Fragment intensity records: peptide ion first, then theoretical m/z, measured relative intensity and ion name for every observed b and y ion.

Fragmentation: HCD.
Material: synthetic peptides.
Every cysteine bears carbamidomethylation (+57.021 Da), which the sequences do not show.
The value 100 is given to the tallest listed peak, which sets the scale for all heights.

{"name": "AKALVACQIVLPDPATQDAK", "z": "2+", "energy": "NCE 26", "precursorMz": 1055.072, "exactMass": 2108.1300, "mzs": [483.3289,554.3661,714.3967,730.3730,842.4553,942.4527,955.5394,1154.6052,1167.6918,1267.6892,1379.7715], "intensities": [20,13,7,80,13,100,33,33,67,13,27], "annotation": ["b5","b6","b7","y7","b8","y9","b9","y11","b11","y12","b13"]}

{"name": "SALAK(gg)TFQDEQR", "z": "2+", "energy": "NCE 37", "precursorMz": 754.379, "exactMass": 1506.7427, "mzs": [159.0764,175.1190,272.1605,303.1775,343.1976,432.2201,547.2471,583.2834,675.3057,822.3741,923.4218,1165.5596,1236.5967,1349.6808], "intensities": [14,13,29,21,3,23,14,3,15,44,100,35,31,5], "annotation": ["b2","y1","b3","y2","b4","y3","y4","y8++","y5","y6","y7","y8","y9","y10"]}

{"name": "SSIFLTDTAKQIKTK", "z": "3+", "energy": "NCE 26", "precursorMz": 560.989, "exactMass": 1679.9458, "mzs": [147.1128,175.0713,248.1605,288.1554,376.2554,435.2238,459.2926,516.8060,567.3299,617.3981,623.8719,697.4061,753.9481,797.4642], "intensities": [1,11,3,6,1,2,2,3,20,1,43,100,28,4], "annotation": ["y1","b2","y2","b3","y3","b4","y8++","y9++","y10++","y5","y11++","y12++","y13++","y14++"]}